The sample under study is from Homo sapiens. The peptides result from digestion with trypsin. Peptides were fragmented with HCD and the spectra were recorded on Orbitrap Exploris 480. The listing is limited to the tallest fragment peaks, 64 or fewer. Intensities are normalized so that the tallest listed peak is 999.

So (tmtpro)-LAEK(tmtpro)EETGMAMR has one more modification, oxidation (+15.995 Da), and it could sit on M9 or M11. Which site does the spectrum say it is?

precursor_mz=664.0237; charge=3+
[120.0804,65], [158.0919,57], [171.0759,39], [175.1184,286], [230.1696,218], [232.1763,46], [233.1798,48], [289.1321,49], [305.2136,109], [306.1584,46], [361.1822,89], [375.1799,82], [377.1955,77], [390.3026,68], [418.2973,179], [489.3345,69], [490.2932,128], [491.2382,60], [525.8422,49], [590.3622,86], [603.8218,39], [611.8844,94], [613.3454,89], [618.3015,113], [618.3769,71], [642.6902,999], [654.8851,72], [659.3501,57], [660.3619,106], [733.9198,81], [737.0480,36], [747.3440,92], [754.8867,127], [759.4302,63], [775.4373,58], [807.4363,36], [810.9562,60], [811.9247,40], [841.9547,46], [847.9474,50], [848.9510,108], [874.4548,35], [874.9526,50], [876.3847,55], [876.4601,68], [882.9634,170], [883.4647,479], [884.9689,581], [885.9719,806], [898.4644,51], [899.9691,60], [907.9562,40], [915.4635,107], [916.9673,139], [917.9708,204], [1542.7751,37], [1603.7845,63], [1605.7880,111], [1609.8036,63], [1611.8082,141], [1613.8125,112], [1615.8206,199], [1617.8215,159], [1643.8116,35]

The signal assigned to y2 at 306.1584, y3 at 377.1955 and b9(2+) at 807.4363 is compatible with M9 and not with M11. M9 bears the modification, and the peptide is (tmtpro)-LAEK(tmtpro)EETGM(ox)AMR.

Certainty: 99%
Fragment assignments: y1-17 158.0919; y1 175.1184; y2-17 289.1321; tag ion 305.2136; y2 306.1584; y3 377.1955; a1 390.3026; b1 418.2973; b2 489.3345; b4(2+) 525.8422; b5(2+) 590.3622; y6-64 618.3015; b3 618.3769; p-64(3+) 642.6902; b6(2+) 654.8851; b8(2+) 733.9198; y7-64 747.3440; b9(2+) 807.4363; y8-64 876.3847; b11-17(2+) 899.9691